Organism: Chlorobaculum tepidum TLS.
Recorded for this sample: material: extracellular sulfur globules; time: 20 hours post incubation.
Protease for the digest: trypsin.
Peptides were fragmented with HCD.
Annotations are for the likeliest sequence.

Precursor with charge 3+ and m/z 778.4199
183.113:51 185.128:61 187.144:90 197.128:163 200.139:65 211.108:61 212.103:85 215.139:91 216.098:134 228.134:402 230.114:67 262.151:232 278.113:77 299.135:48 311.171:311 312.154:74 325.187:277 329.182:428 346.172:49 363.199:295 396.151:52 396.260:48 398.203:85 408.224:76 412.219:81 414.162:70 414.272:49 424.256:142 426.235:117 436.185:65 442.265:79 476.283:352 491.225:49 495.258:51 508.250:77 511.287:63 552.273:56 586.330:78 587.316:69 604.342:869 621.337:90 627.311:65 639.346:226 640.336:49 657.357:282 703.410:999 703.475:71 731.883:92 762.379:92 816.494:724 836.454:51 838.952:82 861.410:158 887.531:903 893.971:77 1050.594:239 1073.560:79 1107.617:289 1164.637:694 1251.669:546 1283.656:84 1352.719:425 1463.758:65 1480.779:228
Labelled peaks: y2 at 262.151, y3 at 363.199, y4 at 476.283, y5 at 604.342, y6 at 703.410, y7 at 816.494, y8 at 887.531, y9 at 1050.594, y10 at 1107.617, y11 at 1164.637, y12 at 1251.669, y13 at 1352.719, y14 at 1480.779, y16(2+) at 838.952, b2 at 228.134, b3 at 329.182, b4 at 442.265, b6 at 657.357, b13 at 1283.656, y3-NH3 at 346.172, y5-H2O at 586.330, y5-NH3 at 587.316, y14-NH3 at 1463.758, y14-H2O(2+) at 731.883, y17-H2O(2+) at 893.971, b2-NH3 at 211.108, b3-H2O at 311.171, b3-NH3 at 312.154, b4-H2O at 424.256, b5-H2O at 511.287, b6-H2O at 639.346, b6-NH3 at 640.336, b8-NH3 at 836.454, a2 at 200.139, a4 at 414.272, int AL at 185.128, int TL-CO at 187.144, int PV at 197.128, int QT-H2O at 212.103, int TL at 215.139, int NT at 216.098, int QT at 230.114, int GGY at 278.113, int QPV at 325.187, int SQPV at 412.219, int LSQP at 426.235
Shortlist:
- LNTLSQPVQTSGGYALVQLTSR - almost certain
Share of listed intensity explained: 89%
Bond coverage: 17 of 21
Protein match: Peptidyl-prolyl cis-trans isomerase, PpiC-type (CT0203, Q8KFW7)
Protein's organism: Chlorobaculum tepidum